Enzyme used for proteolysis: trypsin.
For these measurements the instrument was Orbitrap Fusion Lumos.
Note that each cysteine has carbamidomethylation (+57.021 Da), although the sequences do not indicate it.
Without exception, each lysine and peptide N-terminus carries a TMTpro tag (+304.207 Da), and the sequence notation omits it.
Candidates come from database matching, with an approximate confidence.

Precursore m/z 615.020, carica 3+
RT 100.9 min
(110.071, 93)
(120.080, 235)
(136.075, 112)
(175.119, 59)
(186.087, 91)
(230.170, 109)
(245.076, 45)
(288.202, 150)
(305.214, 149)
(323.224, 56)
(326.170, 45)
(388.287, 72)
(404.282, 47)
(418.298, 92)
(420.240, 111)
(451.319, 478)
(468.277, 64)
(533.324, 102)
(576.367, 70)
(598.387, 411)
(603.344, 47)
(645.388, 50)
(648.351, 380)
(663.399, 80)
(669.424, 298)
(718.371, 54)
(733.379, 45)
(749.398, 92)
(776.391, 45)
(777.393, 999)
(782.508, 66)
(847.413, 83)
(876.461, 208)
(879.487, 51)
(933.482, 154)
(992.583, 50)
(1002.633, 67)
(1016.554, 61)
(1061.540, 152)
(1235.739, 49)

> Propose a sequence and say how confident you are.
1. DLDEVGQLAFK (confidence 0.99)

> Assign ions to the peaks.
451.319 [y1], 598.387 [y2], 669.424 [y3], 782.508 [y4], 420.240 [b1], 533.324 [b2], 648.351 [b3], 777.393 [b4], 876.461 [b5], 933.482 [b6], 1061.540 [b7], 749.398 [a4], 186.087 [internal GQ], 245.076 [internal DE], 120.080 [imm F], 305.214 [tag ion]

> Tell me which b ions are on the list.
b1, b2, b3, b4, b5, b6 and b7.